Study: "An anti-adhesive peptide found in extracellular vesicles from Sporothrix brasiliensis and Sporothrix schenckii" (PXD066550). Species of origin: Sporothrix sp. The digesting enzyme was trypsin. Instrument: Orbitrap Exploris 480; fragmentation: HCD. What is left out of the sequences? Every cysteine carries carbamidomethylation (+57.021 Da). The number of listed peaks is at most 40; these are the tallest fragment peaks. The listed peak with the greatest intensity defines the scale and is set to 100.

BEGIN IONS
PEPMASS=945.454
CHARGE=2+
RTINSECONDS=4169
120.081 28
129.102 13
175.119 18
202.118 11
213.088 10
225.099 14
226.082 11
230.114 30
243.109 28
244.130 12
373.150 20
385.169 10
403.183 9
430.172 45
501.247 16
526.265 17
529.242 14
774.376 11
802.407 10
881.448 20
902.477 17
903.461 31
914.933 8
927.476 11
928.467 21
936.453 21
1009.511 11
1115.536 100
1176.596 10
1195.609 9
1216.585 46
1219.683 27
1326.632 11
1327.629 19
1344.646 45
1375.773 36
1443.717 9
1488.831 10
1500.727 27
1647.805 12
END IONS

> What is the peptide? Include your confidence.
QNFGIQSPDTYIYTSR, 0.99

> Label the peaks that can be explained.
y9: 1115.536
b4-NH3: 430.172
y7: 903.461
imm. F: 120.081
b2: 243.109
y13: 1500.727
parent-H2O 2+: 936.453
b3-NH3: 373.150
y1: 175.119
y4: 526.265
b2-H2O: 225.099
y14: 1647.805
b2-NH3: 226.082
int(PD): 213.088
y6: 802.407
y12: 1443.717

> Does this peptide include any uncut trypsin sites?
None were missed.

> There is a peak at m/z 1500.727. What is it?
What appears at m/z 1500.727 is y13, namely the last 13 residues (GIQSPDTYIYTSR), charge 1+.